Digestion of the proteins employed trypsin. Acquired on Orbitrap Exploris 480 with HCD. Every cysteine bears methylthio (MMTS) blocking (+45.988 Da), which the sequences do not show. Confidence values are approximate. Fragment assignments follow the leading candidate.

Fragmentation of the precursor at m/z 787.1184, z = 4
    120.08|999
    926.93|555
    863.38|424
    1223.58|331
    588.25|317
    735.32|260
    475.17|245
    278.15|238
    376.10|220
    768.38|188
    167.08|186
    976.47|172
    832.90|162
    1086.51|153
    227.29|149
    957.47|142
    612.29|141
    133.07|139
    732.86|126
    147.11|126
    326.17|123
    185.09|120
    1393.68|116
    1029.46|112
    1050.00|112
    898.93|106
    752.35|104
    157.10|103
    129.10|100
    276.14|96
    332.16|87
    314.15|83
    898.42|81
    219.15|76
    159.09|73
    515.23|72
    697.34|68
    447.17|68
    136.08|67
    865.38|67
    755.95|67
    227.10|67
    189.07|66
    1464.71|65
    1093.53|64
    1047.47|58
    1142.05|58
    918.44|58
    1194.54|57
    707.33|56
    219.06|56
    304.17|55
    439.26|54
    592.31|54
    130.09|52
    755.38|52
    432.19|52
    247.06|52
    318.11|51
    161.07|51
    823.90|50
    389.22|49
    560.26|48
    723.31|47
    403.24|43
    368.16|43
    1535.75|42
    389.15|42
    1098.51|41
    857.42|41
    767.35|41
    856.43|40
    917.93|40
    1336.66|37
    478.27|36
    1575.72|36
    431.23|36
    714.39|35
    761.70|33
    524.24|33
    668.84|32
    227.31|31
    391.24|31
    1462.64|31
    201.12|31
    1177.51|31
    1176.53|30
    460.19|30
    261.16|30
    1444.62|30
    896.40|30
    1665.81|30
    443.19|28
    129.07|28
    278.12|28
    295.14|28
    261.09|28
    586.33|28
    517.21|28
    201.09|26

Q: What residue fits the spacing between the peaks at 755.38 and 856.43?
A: They sit 101.05 apart, and that matches threonine (T) (residue mass 101.05).

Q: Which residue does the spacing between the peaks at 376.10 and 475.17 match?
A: The difference is 99.07, which corresponds to valine (V), residue mass 99.07.

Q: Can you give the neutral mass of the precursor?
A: (m/z − 1.00728) × 4 = 3144.444 Da.

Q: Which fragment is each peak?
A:
- 147.11: y1 +K
- 278.15: y2 +M
- 391.24: y3 +I
- 478.27: y4 +S
- 592.31: y5 +N
- 755.38: y6 +Y
- 856.43: y7 +T
- 957.47: y8 +T
- 1086.51: y9 +E
- 1223.58: y10 +H
- 612.29: y10(2+)
- 1336.66: y11 +I
- 668.84: y11(2+)
- 1393.68: y12 +G
- 697.34: y12(2+)
- 1464.71: y13 +A
- 732.86: y13(2+)
- 1535.75: y14 +A
- 768.38: y14(2+)
- 832.90: y15(2+) +E
- 898.42: y16(2+) +M
- 926.93: y17(2+) +G
- 976.47: y18(2+) +V
- 1050.00: y19(2+) +F
- 1093.53: y20(2+) +S
- 1142.05: y21(2+) +P
- 761.70: y21(3+)
- 247.06: b2 +CP
- 376.10: b3 +E
- 475.17: b4 +V
- 588.25: b5 +L
- 735.32: b6 +F
- 863.38: b7 +Q
- 1047.47: b9 +PS
- 1194.54: b10 +F
- 129.10: y1-18
- 130.09: y1-17
- 823.90: y15-18(2+)
- 917.93: y17-18(2+)
- 1029.46: b9-18
- 1176.53: b10-18
- 1177.51: b10-17
- 219.06: a2
- 447.17: a4
- 560.26: a5
- 707.33: a6
- 129.07: int. AG
- 157.10: int. VG
- 161.07: int. GM-28
- 167.08: int. PS-18
- 185.09: int. PS
- 189.07: int. GM
- 201.09: int. EA
- 201.12: int. SI
- 227.10: int. PE
- 261.09: int. ME
- 261.16: int. LF
- 276.14: int. FQ
- 278.12: int. YN
- 304.17: int. FVG
- 314.15: int. PSF-18
- 318.11: int. GME
- 326.17: int. PEV
- 332.16: int. PSF
- 389.15: int. GMEA
- 389.22: int. LFQ
- 431.23: int. PSFV
- 439.26: int. PEVL
- 586.33: int. PEVLF
- 714.39: int. PEVLFQ
- 120.08: immonium F
- 136.08: immonium Y
- 857.42: y7 13C
- 898.93: y16(2+) 13C
- 918.44: y17-18(2+) 13C

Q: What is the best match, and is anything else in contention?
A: CPEVLFQPSFVGMEAAGIHETTYNSIMK
Reliability: 0.98
Lower-ranked matches: none

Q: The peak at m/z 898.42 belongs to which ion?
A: The peak at m/z 898.42 comes from y16(2+), that is, the last 16 residues (MEAAGIHETTYNSIMK), charge 2+.